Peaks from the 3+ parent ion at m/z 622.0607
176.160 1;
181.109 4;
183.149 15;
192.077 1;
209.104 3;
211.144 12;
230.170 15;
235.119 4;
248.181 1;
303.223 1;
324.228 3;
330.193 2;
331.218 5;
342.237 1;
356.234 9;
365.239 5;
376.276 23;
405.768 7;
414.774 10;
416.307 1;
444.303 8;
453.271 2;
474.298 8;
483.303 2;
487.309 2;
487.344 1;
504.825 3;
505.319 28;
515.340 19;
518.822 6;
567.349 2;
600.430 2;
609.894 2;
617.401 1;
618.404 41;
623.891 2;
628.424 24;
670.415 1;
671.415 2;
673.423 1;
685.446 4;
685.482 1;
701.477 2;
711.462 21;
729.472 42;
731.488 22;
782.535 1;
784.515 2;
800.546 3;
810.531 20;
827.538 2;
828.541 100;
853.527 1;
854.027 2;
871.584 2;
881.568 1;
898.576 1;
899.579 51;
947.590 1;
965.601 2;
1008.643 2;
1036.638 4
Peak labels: y1 +K[TMT6plex] (376.276); y2 +E (505.319); y3 +L (618.404); y4 +L (731.488); y5++ +P (414.774); y6 +H (965.601); y6++ (483.303); b1 +[TMT6plex]-T (331.218); b2 +I (444.303); b3 +A (515.340); b4 +L (628.424); b5 +T (729.472); b6 +V (828.541); b7 +A (899.579); b8 +H (1036.638); b8++ (518.822); b9++ +P (567.349); b10++ +L (623.891); y2-H2O (487.309); y5-H2O++ (405.768); y6-H2O (947.590); y6-H2O++ (474.298); b5-H2O (711.462); b6-H2O (810.531); b7-H2O (881.568); a1 (303.223); a2 (416.307); a3 (487.344); a4 (600.430); a5 (701.477); a6 (800.546); a7 (871.584); a8 (1008.643); int. AH-CO (181.109); int. PL-CO (183.149); int. AH (209.104); int. PL (211.144); int. HP (235.119); int. PLL (324.228); int. PLLE (453.271); tag ion (230.170)
Interpretation: [TMT6plex]-TIALTVAHPLLEK[TMT6plex]
Confidence: almost certain
Could also be: none
Modifications: a TMT 6/10/11-plex tag on the N-terminus and a TMT 6/10/11-plex tag on K13
Molecular formula: C81[13C]8H152N18[15N]2O22
Theoretical neutral mass: 1863.1599 Da
Mass error: +0.2 ppm
Matched intensity: 92%
Backbone bonds with an ion: 12 of 12
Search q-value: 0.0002
Source protein: Apolipoprotein lipid transfer particle (Apoltp, Q7KTG2)
Position in protein: 3059-3071
Observed mass: 1863.160 Da
Order not fixed by the main ion series: none

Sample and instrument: The sample was prepared from Drosophila melanogaster. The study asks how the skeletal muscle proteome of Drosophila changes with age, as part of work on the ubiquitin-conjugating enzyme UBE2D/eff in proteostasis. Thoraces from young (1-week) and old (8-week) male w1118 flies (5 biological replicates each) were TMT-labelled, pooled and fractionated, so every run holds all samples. The proteins were cleaved with trypsin. Data were collected with HCD fragmentation on Orbitrap Fusion.